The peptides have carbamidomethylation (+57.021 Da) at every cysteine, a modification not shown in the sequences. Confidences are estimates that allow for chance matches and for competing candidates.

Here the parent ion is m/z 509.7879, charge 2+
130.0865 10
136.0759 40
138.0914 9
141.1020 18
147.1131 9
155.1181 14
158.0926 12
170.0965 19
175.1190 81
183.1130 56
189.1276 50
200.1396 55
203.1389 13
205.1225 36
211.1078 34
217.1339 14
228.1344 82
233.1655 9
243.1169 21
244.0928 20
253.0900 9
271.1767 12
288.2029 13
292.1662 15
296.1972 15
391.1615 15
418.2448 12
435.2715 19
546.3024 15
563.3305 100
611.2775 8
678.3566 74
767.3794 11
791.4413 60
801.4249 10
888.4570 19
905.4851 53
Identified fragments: 175.1190: y1 +R, 288.2029: y2 +L, 435.2715: y3 +F, 563.3305: y4 +Q, 678.3566: y5 +D, 791.4413: y6 +I, 905.4851: y7 +N, 228.1344: b2 +IN, 158.0926: y1-NH3, 271.1767: y2-NH3, 418.2448: y3-NH3, 546.3024: y4-NH3, 888.4570: y7-NH3, 211.1078: b2-NH3, 200.1396: a2, 244.0928: DQ internal, 391.1615: DQF internal
Interpretation: INIDQFLR, 99%
Elemental formula: C46H75N13O13 | Precursor error: +0.5 ppm | Explained intensity: 64% | Bond coverage: 7 of 7 | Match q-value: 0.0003 | Species: Equus caballus | Residues whose order the peaks leave open: none

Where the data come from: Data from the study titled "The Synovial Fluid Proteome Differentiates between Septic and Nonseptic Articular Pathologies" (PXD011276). The sample was prepared from Equus caballus. The study profiles the equine synovial fluid proteome to find protein markers that separate septic from non-septic joint disease, and osteoarthritis from osteochondrosis. Synovial fluid from clinically diagnosed horses and from healthy abattoir joints was compared by label-free quantitative proteomics. The runs here cover the healthy, osteoarthritis and osteochondrosis groups. Experimental condition: material: synovial fluid; health: osteoarthritis; extract: ProteoMiner low-abundance protein enrichment, on-bead tryptic digest. Proteins were subjected to digestion with trypsin. The mass spectrometer used for acquisition was Q Exactive.